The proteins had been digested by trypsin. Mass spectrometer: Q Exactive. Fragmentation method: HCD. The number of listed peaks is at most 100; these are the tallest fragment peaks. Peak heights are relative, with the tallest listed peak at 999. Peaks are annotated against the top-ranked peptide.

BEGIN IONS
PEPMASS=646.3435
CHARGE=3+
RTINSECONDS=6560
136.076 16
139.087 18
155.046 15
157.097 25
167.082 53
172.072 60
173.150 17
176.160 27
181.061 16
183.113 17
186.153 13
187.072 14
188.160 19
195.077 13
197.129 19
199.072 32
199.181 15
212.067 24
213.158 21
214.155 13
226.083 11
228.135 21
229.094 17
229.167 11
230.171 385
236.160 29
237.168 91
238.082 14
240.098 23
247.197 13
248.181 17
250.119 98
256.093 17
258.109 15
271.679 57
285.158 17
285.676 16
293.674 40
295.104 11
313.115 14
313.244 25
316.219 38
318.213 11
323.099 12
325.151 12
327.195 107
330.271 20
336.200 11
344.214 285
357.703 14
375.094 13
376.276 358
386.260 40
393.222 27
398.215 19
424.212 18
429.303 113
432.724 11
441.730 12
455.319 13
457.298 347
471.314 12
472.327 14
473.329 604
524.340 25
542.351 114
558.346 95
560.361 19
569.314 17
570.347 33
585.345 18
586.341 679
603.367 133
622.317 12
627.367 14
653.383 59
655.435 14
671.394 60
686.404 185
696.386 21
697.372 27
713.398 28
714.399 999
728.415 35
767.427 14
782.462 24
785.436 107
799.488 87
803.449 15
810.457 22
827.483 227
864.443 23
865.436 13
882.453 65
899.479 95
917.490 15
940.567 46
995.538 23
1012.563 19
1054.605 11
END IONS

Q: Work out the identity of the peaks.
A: {"172.072": "int(NG)", "187.072": "int(GE)", "228.135": "int(LN)", "229.094": "int(NGG)", "230.171": "intact tag", "237.168": "y2(2+)", "240.098": "int(EQ-H2O)", "258.109": "int(EQ)", "271.679": "y3-H3PO4(2+)", "285.158": "int(LNG)", "316.219": "a1", "336.200": "y4-H3PO4(2+)", "344.214": "b1", "376.276": "y1", "393.222": "y6-H3PO4(2+)", "429.303": "a2", "455.319": "y2-H2O", "457.298": "b2", "473.329": "y2", "542.351": "y3-H3PO4", "558.346": "a3", "569.314": "b3-NH3", "586.341": "b3", "622.317": "y3-H2O", "671.394": "y4-H3PO4", "686.404": "a4", "696.386": "b4-H2O", "697.372": "b4-NH3", "714.399": "b4", "728.415": "y5-H3PO4", "785.436": "y6-H3PO4", "799.488": "a5", "810.457": "b5-NH3", "827.483": "b5", "899.479": "y7-H3PO4", "940.567": "b6", "1012.563": "y8-H3PO4", "1054.605": "b7"}

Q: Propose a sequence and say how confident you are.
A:
1) (tmt)-NLEQILNGGES(ph)PK(tmt): very strong

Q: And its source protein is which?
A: Striatin-3 (Strn3, Q9ERG2), residues 219 to 231.